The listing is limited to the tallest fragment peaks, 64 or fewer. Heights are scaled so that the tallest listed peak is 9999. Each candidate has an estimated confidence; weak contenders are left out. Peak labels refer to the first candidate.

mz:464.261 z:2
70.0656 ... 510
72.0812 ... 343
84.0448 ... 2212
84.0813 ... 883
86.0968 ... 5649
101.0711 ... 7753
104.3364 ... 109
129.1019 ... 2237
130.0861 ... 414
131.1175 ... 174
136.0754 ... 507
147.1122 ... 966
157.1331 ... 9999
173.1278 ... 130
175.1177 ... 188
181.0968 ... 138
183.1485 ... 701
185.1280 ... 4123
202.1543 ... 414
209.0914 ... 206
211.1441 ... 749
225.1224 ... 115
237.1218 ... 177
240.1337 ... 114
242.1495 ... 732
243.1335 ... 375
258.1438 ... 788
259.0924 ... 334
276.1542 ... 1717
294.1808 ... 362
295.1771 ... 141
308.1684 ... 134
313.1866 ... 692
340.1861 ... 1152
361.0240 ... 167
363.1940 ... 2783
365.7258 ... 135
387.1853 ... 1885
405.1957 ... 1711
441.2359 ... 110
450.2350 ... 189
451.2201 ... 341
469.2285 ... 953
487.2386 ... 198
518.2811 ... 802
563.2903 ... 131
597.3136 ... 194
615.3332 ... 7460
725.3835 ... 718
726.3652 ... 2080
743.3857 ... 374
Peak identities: {"imm. P": 70.0656, "imm. E-H2O": 84.0448, "imm. K-NH3": 84.0813, "imm. L/I": 86.0968, "imm. Q": 101.0711, "y1-H2O": 129.1019, "y1-NH3": 130.0861, "y1": 147.1122, "a2": 157.1331, "int(PI-CO)": 183.1485, "b2": 185.1280, "int(PI)": 211.1441, "int(IE-H2O)": 225.1224, "int(LQ)": 242.1495, "int(IE)": 243.1335, "y2-H2O": 258.1438, "int(EE)": 259.0924, "y2": 276.1542, "b3-H2O": 295.1771, "y5++": 308.1684, "b3": 313.1866, "int(PIE)": 340.1861, "y6-H2O++": 363.1940, "y3-H2O": 387.1853, "y3": 405.1957, "int(PIEE)": 469.2285, "y4": 518.2811, "y5": 615.3332, "y6-H2O": 725.3835, "y6-NH3": 726.3652, "y6": 743.3857}
Candidate: ALQPIEEK
Probability correct: 99%
Mods: none
Calculated monoisotopic mass: 926.5073 Da
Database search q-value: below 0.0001
Taxon: Nasonia vitripennis

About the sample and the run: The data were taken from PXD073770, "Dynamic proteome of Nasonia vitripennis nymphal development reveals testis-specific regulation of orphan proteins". Species: Nasonia vitripennis. Peptides were produced with trypsin as the protease. Mass spectrometer used: Q Exactive HF.